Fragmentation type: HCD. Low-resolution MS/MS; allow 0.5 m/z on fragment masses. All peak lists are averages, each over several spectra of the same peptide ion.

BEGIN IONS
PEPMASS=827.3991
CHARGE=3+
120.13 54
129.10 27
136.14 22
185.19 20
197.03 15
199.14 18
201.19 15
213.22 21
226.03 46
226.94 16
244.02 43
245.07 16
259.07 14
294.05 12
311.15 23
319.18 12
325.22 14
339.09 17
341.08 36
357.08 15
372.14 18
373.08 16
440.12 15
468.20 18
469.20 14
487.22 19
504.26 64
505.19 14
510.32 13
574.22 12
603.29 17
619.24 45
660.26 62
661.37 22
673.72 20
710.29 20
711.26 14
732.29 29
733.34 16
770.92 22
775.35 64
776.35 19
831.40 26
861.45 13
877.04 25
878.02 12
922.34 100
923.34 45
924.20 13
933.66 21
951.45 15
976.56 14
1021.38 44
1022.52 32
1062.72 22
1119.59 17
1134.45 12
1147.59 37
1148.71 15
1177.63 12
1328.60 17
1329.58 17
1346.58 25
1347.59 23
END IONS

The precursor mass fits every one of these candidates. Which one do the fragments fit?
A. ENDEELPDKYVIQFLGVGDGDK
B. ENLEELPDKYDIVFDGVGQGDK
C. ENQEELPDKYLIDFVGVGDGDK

Option: B; peptide: ENLEELPDKYDIVFDGVGQGDK.

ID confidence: confident
Peak assignments:
m/z 120.13: imm. F
m/z 129.10: y1-H2O
m/z 136.14: imm. Y
m/z 226.03: b2-H2O
m/z 244.02: b2
m/z 319.18: y3
m/z 339.09: b3-H2O
m/z 357.08: b3
m/z 468.20: b4-H2O
m/z 504.26: y5
m/z 505.19: y5+i
m/z 603.29: y6
m/z 660.26: y7
m/z 661.37: y7+i
m/z 673.72: b11²⁺
m/z 710.29: b6-H2O
m/z 770.92: y14²⁺ or b13-H2O²⁺
m/z 775.35: y8
m/z 776.35: y8+i
m/z 877.04: y16²⁺
m/z 922.34: y9
m/z 923.34: y9+i
m/z 933.66: y17²⁺
m/z 1021.38: y10
m/z 1022.52: y10+i
m/z 1062.72: y19²⁺
m/z 1134.45: y11
m/z 1346.58: b11
m/z 1347.59: b11+i